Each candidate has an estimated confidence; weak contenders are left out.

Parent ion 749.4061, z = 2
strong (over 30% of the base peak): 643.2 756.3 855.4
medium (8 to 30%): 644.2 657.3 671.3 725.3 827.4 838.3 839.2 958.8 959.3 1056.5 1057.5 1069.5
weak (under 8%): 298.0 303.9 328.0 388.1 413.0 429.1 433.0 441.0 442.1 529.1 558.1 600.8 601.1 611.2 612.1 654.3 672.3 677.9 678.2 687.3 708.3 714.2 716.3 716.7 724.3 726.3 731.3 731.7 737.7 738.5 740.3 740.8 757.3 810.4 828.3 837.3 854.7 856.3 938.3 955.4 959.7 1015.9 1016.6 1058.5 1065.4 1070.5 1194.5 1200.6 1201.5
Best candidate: AIIMNQALPIEER
Certainty: 0.99
Mods: none | Theoretical neutral mass: 1496.8021 Da | Cleavages seen: 9 of 12 | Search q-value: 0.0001 | Order taken from the database: A1-I2, P9-I10, E12-R13
Identified fragments:
| m/z | ion |
|---|---|
| 433.0 | y3 |
| 643.2 | y5 |
| 756.3 | y6 |
| 827.4 | y7 |
| 955.4 | y8 |
| 1069.5 | y9 |
| 1200.6 | y10 |
| 600.8 | y10^2 |
| 657.3 | y11^2 |
| 429.1 | b4 |
| 671.3 | b6 |
| 855.4 | b8 |
| 1194.5 | b11 |
| 810.4 | y7-NH3 |
| 654.3 | b6-NH3 |
| 724.3 | b7-H2O |
| 725.3 | b7-NH3 |
| 837.3 | b8-H2O |
| 838.3 | b8-NH3 |
| 740.3 | prec-H2O^2 |
| 644.2 | y5+i |
| 672.3 | b6+i |
| 726.3 | b7-NH3+i |
| 757.3 | y6+i |
| 828.3 | y7+i |
| 839.2 | b8-NH3+i |
| 856.3 | b8+i |
| 1070.5 | y9+i |
| 1201.5 | y10+i |

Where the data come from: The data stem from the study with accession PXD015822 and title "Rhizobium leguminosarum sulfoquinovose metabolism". Biological source: Rhizobium cf. leguminosarum. Proteolytic enzyme: trypsin. Mass spectrometer: LTQ Orbitrap Elite. Fragmentation method: CID. MS2 resolution: low (0.5 m/z tolerance).